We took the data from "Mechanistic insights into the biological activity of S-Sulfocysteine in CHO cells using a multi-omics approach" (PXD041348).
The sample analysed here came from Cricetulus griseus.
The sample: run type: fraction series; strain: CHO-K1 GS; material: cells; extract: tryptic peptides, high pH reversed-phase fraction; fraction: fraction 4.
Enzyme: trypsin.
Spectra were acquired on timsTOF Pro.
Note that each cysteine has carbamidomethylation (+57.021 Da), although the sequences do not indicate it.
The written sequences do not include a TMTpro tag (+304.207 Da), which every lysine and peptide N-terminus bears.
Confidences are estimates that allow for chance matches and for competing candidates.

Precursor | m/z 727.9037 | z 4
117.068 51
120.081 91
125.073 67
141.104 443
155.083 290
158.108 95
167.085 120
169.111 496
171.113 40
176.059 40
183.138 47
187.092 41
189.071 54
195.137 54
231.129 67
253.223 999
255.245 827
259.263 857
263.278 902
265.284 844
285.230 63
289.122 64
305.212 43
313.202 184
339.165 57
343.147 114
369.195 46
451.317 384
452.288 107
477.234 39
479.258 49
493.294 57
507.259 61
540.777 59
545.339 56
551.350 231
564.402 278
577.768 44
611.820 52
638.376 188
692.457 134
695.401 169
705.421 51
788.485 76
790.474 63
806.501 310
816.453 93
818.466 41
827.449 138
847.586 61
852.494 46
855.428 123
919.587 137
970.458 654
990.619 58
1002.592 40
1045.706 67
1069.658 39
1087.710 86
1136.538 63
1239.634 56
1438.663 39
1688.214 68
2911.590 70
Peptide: FVSGCDPSIMGIGPVPAINGALK
Probability correct: 0.99
Also possible: n/a
Mods: only the fixed ones; Precursor mass error: +0.3 ppm; Explained intensity: 26%; Bonds covered: 12 of 22; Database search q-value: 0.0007; Specificity: one end was not made by the enzyme; Stretches of unproven order: P7-P16, G20-A21
Fragment assignments: imm. F at 120.081; intact tag at 305.212; y1 at 451.317; b1 at 452.288; b2 at 551.350; y2 at 564.402; b3 at 638.376; y4 at 692.457; b4 at 695.401; y5 at 806.501; b5 at 855.428; y6 at 919.587; b6 at 970.458; y7 at 990.619; b8-H2O at 1136.538